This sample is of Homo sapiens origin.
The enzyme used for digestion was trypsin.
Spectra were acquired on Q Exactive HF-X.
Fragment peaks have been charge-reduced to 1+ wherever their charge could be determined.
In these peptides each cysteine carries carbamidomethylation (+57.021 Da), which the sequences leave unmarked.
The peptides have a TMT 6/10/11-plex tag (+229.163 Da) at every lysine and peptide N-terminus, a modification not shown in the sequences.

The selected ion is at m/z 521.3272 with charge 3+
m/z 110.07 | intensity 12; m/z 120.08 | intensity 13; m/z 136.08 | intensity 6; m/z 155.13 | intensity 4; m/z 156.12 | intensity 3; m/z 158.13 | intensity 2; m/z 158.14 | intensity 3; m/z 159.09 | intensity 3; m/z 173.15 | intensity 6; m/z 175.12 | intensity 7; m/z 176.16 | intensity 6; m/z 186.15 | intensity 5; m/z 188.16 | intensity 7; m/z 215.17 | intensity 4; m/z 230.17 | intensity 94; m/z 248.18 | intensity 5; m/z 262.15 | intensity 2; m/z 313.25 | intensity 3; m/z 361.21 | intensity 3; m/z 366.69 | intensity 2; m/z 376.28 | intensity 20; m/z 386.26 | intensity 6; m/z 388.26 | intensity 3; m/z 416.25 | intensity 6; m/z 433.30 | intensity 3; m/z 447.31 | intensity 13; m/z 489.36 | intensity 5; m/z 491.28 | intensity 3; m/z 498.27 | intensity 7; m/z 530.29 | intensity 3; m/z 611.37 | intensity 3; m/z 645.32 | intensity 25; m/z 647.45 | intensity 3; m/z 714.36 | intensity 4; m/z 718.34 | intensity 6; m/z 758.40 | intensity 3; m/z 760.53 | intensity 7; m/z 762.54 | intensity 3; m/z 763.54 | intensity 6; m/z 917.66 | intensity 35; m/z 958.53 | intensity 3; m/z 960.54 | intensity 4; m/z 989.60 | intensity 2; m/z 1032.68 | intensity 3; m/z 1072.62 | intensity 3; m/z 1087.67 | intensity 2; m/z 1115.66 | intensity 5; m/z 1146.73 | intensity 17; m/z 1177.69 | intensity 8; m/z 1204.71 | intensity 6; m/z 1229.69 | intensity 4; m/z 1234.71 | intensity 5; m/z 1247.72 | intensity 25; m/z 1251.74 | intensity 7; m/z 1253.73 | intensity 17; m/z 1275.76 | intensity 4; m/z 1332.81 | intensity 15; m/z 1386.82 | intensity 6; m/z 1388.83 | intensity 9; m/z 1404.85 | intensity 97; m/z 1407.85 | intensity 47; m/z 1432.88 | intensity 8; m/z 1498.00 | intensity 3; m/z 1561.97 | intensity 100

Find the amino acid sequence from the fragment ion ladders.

Neutral mass 1560.960 Da (precursor m/z 521.3272, 3+).

From a start of water plus a proton (19.018), the y ions read from the C-terminal end:
y1 376.28: +357.26 = K(+229.16)
y2 447.31: +71.03 = A
y4 917.66: +470.35 = possibly K(+229.16) + L/I (order not shown)
y5 1032.68: +115.02 = D
y6 1146.73: +114.05 = N
From the last y ion to the intact peptide (MH+): 415.24 = W with the terminal +229.16

b series | from N-terminus | start H+ (1.007):
b1 416.25: +415.24 = W with the terminal +229.16
b2 530.29: +114.04 = N
b3 645.32: +115.03 = D
b4 758.40: +113.08 = L/I
b5 1115.66: +357.26 = K(+229.16)
Last b ion to whole peptide (MH+, less water): 428.30 = possibly A + K(+229.16) (order not shown)

Matched peptide: WNDLKAK. Calculated mass: 1560.960 Da. Caveat: nothing in these steps tells L from I.

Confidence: 99%
Peak assignments: {"159.09": "immonium W", "230.17": "tag ion", "376.28": "y1+", "388.26": "a1+", "416.25": "b1+", "447.31": "y2+", "530.29": "b2+", "645.32": "b3+", "758.40": "b4+", "917.66": "y4+", "1032.68": "y5+", "1087.67": "a5+", "1115.66": "b5+", "1146.73": "y6+", "1561.97": "parent+"}